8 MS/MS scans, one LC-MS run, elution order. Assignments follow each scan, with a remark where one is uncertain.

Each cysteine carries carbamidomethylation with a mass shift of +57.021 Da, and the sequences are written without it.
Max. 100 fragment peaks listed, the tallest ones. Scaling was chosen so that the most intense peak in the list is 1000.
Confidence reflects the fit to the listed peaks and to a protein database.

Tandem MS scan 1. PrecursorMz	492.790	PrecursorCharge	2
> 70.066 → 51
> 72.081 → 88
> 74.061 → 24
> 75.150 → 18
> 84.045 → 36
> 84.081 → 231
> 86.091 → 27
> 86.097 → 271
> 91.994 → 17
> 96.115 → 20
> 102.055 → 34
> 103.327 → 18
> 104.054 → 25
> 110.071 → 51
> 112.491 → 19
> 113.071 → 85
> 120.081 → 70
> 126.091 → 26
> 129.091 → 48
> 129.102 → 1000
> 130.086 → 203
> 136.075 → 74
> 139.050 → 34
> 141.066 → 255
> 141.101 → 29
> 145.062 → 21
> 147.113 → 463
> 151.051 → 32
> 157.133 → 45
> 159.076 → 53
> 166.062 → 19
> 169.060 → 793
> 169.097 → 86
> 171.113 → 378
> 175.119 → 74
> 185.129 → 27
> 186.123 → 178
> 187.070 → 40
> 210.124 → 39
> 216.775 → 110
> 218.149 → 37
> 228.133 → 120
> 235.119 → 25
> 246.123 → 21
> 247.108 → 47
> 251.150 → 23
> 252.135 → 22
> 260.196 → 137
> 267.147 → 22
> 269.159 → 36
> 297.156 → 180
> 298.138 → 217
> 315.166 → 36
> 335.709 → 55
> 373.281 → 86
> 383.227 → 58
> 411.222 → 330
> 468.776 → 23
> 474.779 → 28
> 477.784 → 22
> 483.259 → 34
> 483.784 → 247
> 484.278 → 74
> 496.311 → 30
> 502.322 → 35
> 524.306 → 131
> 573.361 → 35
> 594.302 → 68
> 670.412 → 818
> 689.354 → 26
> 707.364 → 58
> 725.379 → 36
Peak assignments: 147.113 (y1 +K); 260.196 (y2 +L); 373.281 (y3 +L); 502.322 (y4 +E); 573.361 (y5 +A); 670.412 (y6 +P); 335.709 (y6++); 187.070 (b2 +[Acetyl]-SG); 315.166 (b3 +K); 483.259 (b5 +PA); 725.379 (b7 +EL); 129.102 (y1-H2O); 130.086 (y1-NH3); 169.060 (b2-H2O); 297.156 (b3-H2O); 298.138 (b3-NH3); 707.364 (b7-H2O); 411.222 (b8-NH3++); 102.055 (a1); 159.076 (a2); 483.784 (parent-H2O++); 484.278 (parent-NH3++); 141.101 (internal PA-CO); 169.097 (internal PA); 186.123 (internal GK); 524.306 (internal PAELL); 70.066 (P immonium); 84.045 (E-H2O immonium); 84.081 (K-NH3 immonium); 86.097 (L/I immonium)
Match: [Acetyl]-SGKPAELLK (confidence 85%)
Molecular formula: C44H77N11O14
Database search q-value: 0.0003

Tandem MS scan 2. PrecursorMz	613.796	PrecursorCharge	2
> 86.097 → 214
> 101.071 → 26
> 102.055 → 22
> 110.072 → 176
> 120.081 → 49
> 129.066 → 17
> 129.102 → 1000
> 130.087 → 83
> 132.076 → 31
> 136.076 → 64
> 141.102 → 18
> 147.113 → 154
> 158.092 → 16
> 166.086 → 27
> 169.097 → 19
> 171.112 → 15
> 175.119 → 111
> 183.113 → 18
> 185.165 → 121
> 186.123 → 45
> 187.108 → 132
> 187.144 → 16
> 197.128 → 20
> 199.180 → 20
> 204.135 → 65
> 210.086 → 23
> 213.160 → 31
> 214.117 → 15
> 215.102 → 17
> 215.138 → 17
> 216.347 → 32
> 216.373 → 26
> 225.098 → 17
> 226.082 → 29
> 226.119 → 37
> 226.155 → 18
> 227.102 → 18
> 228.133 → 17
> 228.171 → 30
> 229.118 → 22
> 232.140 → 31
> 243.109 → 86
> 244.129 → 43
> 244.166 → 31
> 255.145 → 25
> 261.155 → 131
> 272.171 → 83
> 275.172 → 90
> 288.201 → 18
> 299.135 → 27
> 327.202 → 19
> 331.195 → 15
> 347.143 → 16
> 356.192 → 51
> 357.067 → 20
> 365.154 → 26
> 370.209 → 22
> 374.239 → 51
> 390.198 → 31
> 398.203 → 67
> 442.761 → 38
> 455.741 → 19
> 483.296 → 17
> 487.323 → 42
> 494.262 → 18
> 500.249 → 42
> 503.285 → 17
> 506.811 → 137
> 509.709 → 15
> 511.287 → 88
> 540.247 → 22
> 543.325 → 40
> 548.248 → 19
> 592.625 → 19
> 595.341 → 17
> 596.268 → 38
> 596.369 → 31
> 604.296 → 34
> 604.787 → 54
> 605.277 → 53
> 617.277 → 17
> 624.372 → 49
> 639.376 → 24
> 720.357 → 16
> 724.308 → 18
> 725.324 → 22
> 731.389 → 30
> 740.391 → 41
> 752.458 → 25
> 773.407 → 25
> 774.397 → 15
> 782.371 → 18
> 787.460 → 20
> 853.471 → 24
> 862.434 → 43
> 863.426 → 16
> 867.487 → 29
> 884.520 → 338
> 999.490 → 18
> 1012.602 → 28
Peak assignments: 147.113 (y1 +K); 204.135 (y2 +G); 275.172 (y3 +A); 390.198 (y4 +D); 503.285 (y5 +L); 731.389 (y7 +EV); 862.434 (y8 +M); 999.490 (y9 +H); 500.249 (y9++); 365.154 (b3 +[Acetyl]-ANH); 724.308 (b6 +MEV); 129.102 (y1-H2O); 130.087 (y1-NH3); 186.123 (y2-H2O); 187.108 (y2-NH3); 210.086 (b2-H2O); 347.143 (b3-H2O); 604.787 (parent-H2O++); 605.277 (parent-NH3++); 86.097 (L/I immonium); 102.055 (E immonium); 110.072 (H immonium)
Match: [Acetyl]-ANHMEVLDAGK (confidence 85%)
Molecular formula: C51H83N15O18S
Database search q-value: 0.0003

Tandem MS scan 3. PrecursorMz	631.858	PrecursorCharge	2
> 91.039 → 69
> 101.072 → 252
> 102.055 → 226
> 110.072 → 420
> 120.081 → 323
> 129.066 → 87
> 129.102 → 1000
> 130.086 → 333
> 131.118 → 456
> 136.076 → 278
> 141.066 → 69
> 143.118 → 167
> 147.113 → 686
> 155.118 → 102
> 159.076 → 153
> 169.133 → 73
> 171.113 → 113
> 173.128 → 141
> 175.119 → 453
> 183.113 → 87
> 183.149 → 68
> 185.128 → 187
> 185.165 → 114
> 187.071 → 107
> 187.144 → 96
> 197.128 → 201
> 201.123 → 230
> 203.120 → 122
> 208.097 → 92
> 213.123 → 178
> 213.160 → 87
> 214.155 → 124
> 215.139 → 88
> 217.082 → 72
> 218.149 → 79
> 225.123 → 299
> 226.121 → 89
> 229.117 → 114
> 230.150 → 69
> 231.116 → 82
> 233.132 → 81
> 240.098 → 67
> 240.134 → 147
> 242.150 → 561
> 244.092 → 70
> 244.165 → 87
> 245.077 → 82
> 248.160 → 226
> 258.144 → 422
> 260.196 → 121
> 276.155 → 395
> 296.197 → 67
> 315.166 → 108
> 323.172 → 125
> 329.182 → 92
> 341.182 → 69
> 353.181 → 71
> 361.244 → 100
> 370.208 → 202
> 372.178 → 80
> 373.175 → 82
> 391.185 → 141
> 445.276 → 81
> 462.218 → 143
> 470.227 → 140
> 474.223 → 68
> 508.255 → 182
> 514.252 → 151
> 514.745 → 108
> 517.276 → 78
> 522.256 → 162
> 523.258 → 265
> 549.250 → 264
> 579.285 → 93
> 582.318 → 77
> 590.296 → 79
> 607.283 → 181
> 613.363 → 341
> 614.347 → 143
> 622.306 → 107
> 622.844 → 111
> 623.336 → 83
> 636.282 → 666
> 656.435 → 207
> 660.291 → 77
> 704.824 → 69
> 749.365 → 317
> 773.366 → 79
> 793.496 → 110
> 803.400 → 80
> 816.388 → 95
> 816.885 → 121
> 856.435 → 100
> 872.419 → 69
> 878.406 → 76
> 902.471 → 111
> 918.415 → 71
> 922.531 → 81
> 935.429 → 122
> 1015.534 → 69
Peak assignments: 147.113 (y1 +K); 248.160 (y2 +T); 361.244 (y3 +L); 656.435 (y6 +PVV); 793.496 (y7 +H); 922.531 (y8 +E); 213.123 (b2 +[Delta:H(2)C(2)]-VS); 341.182 (b3 +Q); 470.227 (b4 +E); 607.283 (b5 +H); 803.400 (b7 +PV); 902.471 (b8 +V); 129.102 (y1-H2O); 130.086 (y1-NH3); 230.150 (y2-H2O); 323.172 (b3-H2O); 185.128 (a2); 579.285 (a5); 296.197 (internal PVV); 101.072 (Q immonium); 102.055 (E immonium); 110.072 (H immonium)
Match: [Delta:H(2)C(2)]-VSQEHPVVLTK (confidence 80%)

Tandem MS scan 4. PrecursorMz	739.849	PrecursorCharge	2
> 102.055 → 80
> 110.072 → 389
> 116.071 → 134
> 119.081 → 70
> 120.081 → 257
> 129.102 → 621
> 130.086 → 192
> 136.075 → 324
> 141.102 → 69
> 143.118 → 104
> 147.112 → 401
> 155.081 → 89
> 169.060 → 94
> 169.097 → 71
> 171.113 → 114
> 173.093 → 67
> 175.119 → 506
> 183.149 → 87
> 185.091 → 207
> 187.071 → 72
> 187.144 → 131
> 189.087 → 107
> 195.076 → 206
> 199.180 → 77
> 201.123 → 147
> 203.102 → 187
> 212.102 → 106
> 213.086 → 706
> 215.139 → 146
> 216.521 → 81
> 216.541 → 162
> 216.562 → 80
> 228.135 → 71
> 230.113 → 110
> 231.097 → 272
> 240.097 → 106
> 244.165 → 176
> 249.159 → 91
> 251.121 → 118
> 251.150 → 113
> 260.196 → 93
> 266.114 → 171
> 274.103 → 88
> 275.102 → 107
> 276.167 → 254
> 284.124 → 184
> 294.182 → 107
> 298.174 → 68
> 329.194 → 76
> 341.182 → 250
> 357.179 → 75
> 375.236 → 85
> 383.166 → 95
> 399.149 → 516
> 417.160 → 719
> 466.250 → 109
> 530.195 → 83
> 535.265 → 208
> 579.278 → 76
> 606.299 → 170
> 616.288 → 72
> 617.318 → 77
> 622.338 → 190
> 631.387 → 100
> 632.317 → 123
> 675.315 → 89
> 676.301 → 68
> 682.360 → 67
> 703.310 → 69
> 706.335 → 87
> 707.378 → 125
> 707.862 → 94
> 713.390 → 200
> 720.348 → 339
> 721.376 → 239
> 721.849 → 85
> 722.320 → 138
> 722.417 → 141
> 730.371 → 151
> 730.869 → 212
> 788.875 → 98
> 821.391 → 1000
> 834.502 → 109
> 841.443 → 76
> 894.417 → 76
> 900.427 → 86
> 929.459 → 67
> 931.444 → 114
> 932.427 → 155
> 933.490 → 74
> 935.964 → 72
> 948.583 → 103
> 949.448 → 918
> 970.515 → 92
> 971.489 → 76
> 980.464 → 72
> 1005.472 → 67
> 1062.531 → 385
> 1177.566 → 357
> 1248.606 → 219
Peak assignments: 175.119 (y1 +R); 276.167 (y2 +T); 375.236 (y3 +V); 535.265 (y4 +C); 606.299 (y5 +A); 720.348 (y6 +N); 821.391 (y7 +T); 949.448 (y8 +Q); 1062.531 (y9 +L); 1177.566 (y10 +D); 1248.606 (y11 +A); 231.097 (b2 +[Acetyl]-TS); 417.160 (b4 +AD); 703.310 (y6-NH3); 931.444 (y8-H2O); 932.427 (y8-NH3); 616.288 (y11-NH3++); 213.086 (b2-H2O); 284.124 (b3-H2O); 399.149 (b4-H2O); 116.071 (a1); 203.102 (a2); 187.071 (internal AD); 201.123 (internal VT); 212.102 (internal QT-H2O); 230.113 (internal QT); 274.103 (internal SAD); 357.179 (internal DLQ)
Match: [Acetyl]-TSADLQTNACVTR (confidence 80%)

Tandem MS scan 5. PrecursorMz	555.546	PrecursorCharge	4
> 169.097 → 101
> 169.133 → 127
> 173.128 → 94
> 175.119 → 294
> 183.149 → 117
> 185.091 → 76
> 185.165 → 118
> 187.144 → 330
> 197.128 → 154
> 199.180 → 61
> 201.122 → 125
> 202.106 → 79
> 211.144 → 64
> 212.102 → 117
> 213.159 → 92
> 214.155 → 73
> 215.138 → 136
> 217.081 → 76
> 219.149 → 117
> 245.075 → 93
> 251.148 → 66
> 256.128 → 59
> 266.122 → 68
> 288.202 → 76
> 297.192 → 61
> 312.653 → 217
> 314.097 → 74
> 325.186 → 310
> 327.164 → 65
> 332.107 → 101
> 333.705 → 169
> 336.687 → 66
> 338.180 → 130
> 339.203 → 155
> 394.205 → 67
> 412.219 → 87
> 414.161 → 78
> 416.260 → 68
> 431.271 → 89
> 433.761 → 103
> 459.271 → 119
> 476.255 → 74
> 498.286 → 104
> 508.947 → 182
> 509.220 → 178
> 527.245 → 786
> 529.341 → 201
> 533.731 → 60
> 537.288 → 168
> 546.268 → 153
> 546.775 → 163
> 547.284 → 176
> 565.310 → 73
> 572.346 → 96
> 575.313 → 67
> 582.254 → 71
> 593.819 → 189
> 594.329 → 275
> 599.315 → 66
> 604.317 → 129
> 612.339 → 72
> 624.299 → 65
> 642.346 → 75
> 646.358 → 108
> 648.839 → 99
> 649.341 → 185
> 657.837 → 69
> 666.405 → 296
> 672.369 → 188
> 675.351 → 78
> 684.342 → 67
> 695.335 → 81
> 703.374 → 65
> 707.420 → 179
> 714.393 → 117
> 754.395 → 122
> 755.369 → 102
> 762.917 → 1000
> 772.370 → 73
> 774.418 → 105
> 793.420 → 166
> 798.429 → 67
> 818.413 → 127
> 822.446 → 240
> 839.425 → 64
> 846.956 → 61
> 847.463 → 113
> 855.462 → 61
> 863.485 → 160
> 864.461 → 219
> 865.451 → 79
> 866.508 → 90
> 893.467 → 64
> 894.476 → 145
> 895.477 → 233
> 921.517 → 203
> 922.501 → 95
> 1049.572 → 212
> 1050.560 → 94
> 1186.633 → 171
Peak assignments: 175.119 (y1 +R); 431.271 (y3 +QK); 594.329 (y4 +Y); 707.420 (y5 +I); 822.446 (y6 +D); 921.517 (y7 +V); 1049.572 (y8 +Q); 1186.633 (y9 +H); 593.819 (y9++); 714.393 (y11++ +LQ); 762.917 (y12++ +P); 508.947 (y12+++); 798.429 (y13++ +A); 846.956 (y14++ +P); 197.128 (b2 +[Delta:H(2)C(2)]-LG); 325.186 (b3 +Q); 412.219 (b4 +S); 527.245 (b5 +D); 624.299 (b6 +P); 695.335 (b7 +A); 648.839 (y10-H2O++); 649.341 (y10-NH3++); 895.477 (y15-H2O++); 394.205 (b4-H2O); 169.133 (a2); 297.192 (a3); 169.097 (internal PA); 183.149 (internal PL-CO); 211.144 (internal PL); 266.122 (internal QH); 339.203 (internal PLQ); 604.317 (internal PLQHQ); 847.463 (y14++ iso1)
Match: [Delta:H(2)C(2)]-LGQSDPAPLQHQVDIYQKR (confidence 85%)
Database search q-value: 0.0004

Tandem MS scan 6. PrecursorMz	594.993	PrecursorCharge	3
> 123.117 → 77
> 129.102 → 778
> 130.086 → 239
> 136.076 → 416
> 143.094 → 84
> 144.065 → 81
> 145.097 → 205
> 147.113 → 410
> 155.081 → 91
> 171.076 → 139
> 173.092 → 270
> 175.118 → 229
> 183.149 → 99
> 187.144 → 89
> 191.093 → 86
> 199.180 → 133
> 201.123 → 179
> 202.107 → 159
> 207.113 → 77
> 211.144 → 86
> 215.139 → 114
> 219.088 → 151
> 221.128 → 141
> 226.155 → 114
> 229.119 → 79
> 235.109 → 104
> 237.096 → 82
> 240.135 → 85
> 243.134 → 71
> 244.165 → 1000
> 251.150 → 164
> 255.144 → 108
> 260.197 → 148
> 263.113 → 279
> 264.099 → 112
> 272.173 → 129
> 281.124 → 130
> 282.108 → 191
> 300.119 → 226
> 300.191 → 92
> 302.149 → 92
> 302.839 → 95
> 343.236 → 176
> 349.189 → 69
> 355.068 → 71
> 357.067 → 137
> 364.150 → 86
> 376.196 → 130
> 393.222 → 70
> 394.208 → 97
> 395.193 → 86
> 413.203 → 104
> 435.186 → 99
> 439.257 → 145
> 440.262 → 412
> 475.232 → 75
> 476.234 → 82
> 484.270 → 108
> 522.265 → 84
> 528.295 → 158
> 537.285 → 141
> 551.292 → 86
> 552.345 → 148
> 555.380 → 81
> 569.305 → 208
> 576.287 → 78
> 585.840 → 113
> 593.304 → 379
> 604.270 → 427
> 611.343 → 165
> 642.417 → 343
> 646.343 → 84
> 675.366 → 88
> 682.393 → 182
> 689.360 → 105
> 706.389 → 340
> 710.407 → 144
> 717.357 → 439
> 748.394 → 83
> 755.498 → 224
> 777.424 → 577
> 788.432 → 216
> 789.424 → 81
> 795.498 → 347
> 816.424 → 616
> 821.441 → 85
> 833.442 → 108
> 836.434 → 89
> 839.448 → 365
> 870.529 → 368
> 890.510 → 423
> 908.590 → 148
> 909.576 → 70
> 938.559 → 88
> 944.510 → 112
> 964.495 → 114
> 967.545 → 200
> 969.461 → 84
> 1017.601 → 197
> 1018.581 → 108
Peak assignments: 147.113 (y1 +K); 260.197 (y2 +I); 611.343 (y5 +STY); 710.407 (y6 +V); 839.448 (y7 +E); 967.545 (y8 +K); 484.270 (y8++); 475.232 (b3 +[Delta:H(2)C(2)]-RYE); 604.270 (b4 +E); 717.357 (b5 +I); 816.424 (b6 +V); 944.510 (b7 +K); 537.285 (b8++ +E); 129.102 (y1-H2O); 130.086 (y1-NH3); 821.441 (y7-H2O); 689.360 (a5); 788.432 (a6); 136.076 (Y immonium)
Match: [Delta:H(2)C(2)]-RYEEIVKEVSTYIK (confidence 80%)

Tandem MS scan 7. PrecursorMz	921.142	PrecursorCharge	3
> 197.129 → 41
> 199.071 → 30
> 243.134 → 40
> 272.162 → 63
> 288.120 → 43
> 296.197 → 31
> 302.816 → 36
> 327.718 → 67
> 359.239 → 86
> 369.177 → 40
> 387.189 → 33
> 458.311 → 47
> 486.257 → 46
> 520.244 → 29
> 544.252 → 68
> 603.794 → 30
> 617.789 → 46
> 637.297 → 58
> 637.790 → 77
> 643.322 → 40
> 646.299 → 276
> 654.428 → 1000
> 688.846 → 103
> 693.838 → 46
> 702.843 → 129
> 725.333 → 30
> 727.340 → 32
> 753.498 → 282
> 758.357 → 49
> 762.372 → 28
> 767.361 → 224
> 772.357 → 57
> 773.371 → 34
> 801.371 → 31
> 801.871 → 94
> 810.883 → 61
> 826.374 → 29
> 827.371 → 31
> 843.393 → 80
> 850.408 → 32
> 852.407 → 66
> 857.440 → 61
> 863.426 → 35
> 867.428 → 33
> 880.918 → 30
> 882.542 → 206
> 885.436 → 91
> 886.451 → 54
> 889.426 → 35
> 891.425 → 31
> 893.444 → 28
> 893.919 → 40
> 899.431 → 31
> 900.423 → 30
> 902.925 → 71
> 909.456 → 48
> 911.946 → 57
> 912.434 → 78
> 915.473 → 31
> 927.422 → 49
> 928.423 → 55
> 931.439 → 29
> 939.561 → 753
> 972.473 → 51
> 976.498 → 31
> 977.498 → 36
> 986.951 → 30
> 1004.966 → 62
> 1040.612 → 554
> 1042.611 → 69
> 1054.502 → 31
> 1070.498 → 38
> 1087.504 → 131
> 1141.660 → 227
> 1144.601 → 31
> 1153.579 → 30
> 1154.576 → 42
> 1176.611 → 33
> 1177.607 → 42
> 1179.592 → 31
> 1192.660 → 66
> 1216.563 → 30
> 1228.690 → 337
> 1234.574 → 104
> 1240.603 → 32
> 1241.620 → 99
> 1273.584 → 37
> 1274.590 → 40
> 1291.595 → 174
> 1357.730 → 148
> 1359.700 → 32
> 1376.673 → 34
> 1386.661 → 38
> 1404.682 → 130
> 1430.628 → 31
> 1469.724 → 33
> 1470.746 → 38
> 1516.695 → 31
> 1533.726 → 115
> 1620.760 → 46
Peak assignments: 359.239 (y3 +AIR); 458.311 (y4 +V); 654.428 (y6 +PV); 327.718 (y6++); 753.498 (y7 +V); 882.542 (y8 +E); 939.561 (y9 +G); 1040.612 (y10 +T); 1141.660 (y11 +T); 1228.690 (y12 +S); 1357.730 (y13 +E); 272.162 (b2 +[Acetyl]-KT); 643.322 (b5 +FSH); 772.357 (b6 +E); 885.436 (b7 +L); 972.473 (b8 +S); 1087.504 (b9 +D); 544.252 (b9++); 1234.574 (b10 +F); 617.789 (b10++); 1291.595 (b11 +G); 646.299 (b11++); 1404.682 (b12 +L); 702.843 (b12++); 1533.726 (b13 +E); 767.361 (b13++); 1620.760 (b14 +S); 810.883 (b14++); 1004.966 (b18++); 1054.502 (b19++ +V); 886.451 (y17-H2O++); 867.428 (b7-H2O); 1216.563 (b10-H2O); 1273.584 (b11-H2O); 637.297 (b11-H2O++); 637.790 (b11-NH3++); 1386.661 (b12-H2O); 693.838 (b12-H2O++); 1516.695 (b13-NH3); 758.357 (b13-H2O++); 801.871 (b14-H2O++); 852.407 (b15-H2O++); 902.925 (b16-H2O++); 931.439 (b17-H2O++); 915.473 (parent-NH3+++); 197.129 (internal VP); 243.134 (internal EL); 288.120 (internal TGE); 296.197 (internal VPV); 387.189 (internal GLES); 1274.590 (b11-H2O iso1)
Match: [Acetyl]-KTFSHELSDFGLESTTGEVPVVAIR (confidence 85%)
Molecular formula: C123H193N31O41
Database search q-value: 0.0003

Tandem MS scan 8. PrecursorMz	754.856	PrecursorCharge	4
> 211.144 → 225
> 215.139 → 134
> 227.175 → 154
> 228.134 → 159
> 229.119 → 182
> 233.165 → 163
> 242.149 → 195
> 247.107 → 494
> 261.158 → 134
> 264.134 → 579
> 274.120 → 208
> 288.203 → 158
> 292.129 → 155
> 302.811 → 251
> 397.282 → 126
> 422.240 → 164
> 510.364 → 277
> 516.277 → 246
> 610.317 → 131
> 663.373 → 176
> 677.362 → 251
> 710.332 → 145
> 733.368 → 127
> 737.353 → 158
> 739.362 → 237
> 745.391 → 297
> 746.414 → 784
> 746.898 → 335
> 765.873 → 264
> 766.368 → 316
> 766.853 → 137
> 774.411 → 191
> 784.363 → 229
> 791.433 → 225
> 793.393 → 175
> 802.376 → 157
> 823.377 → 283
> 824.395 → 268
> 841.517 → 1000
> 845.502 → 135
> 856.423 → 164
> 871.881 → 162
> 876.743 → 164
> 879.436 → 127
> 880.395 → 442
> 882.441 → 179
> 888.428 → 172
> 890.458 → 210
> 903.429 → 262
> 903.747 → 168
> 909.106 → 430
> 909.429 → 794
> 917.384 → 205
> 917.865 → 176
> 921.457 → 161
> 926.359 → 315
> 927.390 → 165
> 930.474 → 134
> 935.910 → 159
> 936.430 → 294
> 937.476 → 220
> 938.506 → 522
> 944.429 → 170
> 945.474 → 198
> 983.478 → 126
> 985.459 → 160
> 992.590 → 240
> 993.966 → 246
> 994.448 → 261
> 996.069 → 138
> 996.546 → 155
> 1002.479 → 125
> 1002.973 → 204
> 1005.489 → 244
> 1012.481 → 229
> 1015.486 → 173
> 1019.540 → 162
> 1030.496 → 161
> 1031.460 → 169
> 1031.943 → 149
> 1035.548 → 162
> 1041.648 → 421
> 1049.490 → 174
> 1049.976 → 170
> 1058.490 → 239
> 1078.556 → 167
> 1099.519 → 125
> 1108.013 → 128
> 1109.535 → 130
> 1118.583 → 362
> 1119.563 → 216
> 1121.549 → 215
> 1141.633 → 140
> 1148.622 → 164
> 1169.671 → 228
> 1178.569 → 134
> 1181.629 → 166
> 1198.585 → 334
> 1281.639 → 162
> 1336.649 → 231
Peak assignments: 422.240 (y3 +FQK); 663.373 (y5 +QL); 791.433 (y6 +Q); 938.506 (y7 +F); 737.353 (y12++); 765.873 (y13++ +G); 823.377 (y14++ +D); 880.395 (y15++ +N); 944.429 (y16++ +Q); 993.966 (y17++ +V); 1058.490 (y18++ +E); 1108.013 (y19++ +V); 292.129 (b2 +QY); 802.376 (b7); 1030.496 (b9 +VE); 774.411 (y6-NH3); 871.881 (y15-NH3++); 935.910 (y16-NH3++); 985.459 (y17-NH3++); 1049.490 (y18-H2O++); 1049.976 (y18-NH3++); 1099.519 (y19-NH3++); 274.120 (b2-H2O); 784.363 (b7-H2O); 1012.481 (b9-H2O); 264.134 (a2); 610.317 (internal PPSTQV); 766.368 (y13++ iso1)
Match: QYPPSTQVEVQNDGAESPIFQQLFQK with a calcium ion in place of two protons (+37.947 Da) (unlocalised) (confidence 90%)

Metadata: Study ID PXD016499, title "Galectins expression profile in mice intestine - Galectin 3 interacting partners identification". Material from Mus musculus was analysed. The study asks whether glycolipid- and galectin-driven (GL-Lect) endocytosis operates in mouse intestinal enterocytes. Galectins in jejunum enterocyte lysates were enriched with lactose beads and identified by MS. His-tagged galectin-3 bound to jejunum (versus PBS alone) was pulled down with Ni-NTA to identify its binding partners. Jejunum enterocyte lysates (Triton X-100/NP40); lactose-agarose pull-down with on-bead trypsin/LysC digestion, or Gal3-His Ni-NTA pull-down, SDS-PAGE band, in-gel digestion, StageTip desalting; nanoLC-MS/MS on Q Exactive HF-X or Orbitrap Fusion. The sample: strain: C57BL/6; material: jejunum enterocytes. Proteolytic enzyme: trypsin. Spectra were acquired by HCD fragmentation.